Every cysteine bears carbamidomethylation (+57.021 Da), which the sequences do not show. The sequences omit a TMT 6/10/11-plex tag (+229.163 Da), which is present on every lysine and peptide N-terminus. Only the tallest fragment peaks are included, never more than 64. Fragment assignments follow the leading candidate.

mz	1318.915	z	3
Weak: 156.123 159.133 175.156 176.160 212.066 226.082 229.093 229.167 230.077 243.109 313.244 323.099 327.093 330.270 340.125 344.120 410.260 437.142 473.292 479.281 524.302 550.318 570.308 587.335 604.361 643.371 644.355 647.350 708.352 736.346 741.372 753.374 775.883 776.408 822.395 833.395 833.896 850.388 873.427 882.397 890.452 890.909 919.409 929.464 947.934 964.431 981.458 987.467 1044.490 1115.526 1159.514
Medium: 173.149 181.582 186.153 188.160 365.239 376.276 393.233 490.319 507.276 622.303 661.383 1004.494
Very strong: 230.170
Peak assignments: 376.276 y1; 490.319 y2; 604.361 y3; 661.383 y4; 776.408 y5; 890.452 y6; 1004.494 y7; 393.233 b1; 507.276 b2; 622.303 b3; 736.346 b4; 850.388 b5; 964.431 b6; 775.883 b9²⁺; 833.395 b10²⁺; 890.909 b11²⁺; 947.934 b12²⁺; 473.292 y2-NH3; 587.335 y3-NH3; 643.371 y4-H2O; 644.355 y4-NH3; 873.427 y6-NH3; 987.467 y7-NH3; 1115.526 y8-NH3; 882.397 b11-NH3²⁺; 365.239 a1; 479.281 a2; 708.352 a4; 822.395 a5; 229.093 int NN; 230.077 int ND; 243.109 int NQ; 344.120 int NDN; 230.170 intact tag; 833.896 b10²⁺ iso1
Top candidate: YNDNNNKNDDDNNQNNDDNNQNNDGNNK
Probability correct: 99%
Mods: only the fixed ones
Molecular formula: C145[13C]12H239N50[15N]3O67
Calculated mass: 3953.7237 Da
Backbone bonds with an ion: 17 of 27
Protein: Rad21/Rec8-like protein N-terminal domain-containing protein (PF3D7_1440100, Q8IL69)
Organism: Plasmodium falciparum
Stretches of unproven order: K7-D9, N13-Q21

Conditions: The sample derives from Plasmodium falciparum 3D7. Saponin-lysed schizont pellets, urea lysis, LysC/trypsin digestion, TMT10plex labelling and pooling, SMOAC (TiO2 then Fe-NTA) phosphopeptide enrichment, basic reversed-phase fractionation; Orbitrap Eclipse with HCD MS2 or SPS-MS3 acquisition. Peptides were produced with trypsin as the protease. Fragment spectra were generated by HCD and measured on Orbitrap Eclipse.